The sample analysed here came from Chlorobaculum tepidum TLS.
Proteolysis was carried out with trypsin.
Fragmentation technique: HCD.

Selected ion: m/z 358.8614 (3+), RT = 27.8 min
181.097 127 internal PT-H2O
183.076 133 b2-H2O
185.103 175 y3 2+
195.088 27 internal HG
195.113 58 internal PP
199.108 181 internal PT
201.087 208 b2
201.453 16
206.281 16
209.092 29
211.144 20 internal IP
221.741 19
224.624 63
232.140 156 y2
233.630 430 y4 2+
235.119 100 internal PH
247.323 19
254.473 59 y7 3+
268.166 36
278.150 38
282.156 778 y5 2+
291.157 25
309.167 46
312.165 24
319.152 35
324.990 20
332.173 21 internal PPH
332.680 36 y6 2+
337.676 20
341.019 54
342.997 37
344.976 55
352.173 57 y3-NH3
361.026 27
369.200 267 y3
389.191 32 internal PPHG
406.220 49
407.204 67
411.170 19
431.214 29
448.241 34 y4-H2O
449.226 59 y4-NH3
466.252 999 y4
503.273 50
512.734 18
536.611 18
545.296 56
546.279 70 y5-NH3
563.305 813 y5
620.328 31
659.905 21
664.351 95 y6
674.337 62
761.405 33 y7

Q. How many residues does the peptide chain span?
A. 10 residues.

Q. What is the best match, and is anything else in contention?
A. EAIPTPPHGR - 99%